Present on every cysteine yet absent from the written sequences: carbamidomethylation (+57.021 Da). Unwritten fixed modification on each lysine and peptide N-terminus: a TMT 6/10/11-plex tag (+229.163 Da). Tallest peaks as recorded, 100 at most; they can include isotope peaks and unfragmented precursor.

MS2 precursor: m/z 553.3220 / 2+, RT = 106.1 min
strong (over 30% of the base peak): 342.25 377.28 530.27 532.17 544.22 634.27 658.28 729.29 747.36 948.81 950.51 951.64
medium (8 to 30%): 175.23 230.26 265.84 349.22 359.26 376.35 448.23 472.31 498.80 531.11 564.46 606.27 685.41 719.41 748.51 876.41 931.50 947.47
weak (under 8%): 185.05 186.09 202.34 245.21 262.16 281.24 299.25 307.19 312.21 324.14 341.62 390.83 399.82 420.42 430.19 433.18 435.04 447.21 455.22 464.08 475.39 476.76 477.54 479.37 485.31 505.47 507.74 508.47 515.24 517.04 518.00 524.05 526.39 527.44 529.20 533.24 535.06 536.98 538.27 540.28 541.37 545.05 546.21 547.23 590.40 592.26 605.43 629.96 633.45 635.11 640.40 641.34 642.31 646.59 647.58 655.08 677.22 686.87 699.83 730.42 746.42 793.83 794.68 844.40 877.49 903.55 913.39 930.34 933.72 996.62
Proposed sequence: FAWIPSR (almost certain)
Modifications: only the fixed ones
Elemental formula: C51[13C]4H81N12[15N]O11
Precursor mass error: +1.0 ppm
Intensity explained: 46%
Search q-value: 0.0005
Protein: Sister chromatid cohesion protein PDS5 B-B (PAPYR_274, A0ABQ8UVB2)
Position in protein: 510-516
Taxon: Paratrimastix pyriformis
Observed mass: 1104.629 Da
Peak annotations:
175.23  y1
262.16  y2
349.22  a1
359.26  y3
377.28  b1
430.19  b2-H2O
448.23  b2
455.22  y4-NH3
472.31  y4
544.22  prec-H2O++
606.27  a3
634.27  b3
635.11  b3 isotope
640.40  y5-H2O
641.34  y5-NH3
642.31  y5-NH3 isotope
658.28  y5
719.41  a4
729.29  y6
730.42  y6 isotope
747.36  b4
748.51  b4 isotope
844.40  b5
913.39  b6-H2O
931.50  b6

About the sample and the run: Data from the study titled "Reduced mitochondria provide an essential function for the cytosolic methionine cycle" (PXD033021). Material from Paratrimastix pyriformis was analysed. Sample conditions: material: cells; tmt channels: differential centrifugation subcellular fractions (LOPIT). Enzyme: trypsin. Instrument: Orbitrap Fusion, CID. Fragments were measured at unit resolution, so match them within 0.5 m/z.